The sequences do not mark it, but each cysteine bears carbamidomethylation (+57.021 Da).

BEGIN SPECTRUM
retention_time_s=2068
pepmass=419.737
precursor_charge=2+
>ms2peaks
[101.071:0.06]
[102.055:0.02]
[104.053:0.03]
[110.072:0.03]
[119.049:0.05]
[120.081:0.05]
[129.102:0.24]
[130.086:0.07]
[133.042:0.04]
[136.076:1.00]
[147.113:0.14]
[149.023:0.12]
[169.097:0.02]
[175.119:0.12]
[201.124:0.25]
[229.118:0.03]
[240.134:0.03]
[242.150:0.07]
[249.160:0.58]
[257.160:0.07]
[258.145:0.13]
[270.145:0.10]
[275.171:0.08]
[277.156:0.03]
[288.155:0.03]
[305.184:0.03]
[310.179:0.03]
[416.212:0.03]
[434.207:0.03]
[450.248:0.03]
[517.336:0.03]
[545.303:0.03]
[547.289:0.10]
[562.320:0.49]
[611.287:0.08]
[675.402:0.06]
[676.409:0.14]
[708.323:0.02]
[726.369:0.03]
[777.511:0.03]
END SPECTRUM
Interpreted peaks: imm. Q at 101.071; y1-H2O at 129.102; y1-NH3 at 130.086; imm. Y at 136.076; y1 at 147.113; int IS at 201.124; int LQ at 242.150; a2 at 249.160; y2-H2O at 257.160; y2-NH3 at 258.145; int ISS-H2O at 270.145; y2 at 275.171; b2 at 277.156; int ISS at 288.155; int SSLQ at 416.212; y5 at 562.320; y6 at 675.402
Best candidate: YISSLQK, 95%
Formula: C38H63N9O12; Bonds covered: 4 of 6; From protein: Male fertility factor kl3 (kl-3, A8Y5B7); Protein positions: 364-370

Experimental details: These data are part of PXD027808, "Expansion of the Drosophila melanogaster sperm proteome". The sample comes from Drosophila melanogaster. Recorded for this sample: strain: w1118; material: sperm from seminal vesicles; time: 7 days old; medium: cornmeal medium. Enzyme: trypsin. Acquired on Q Exactive.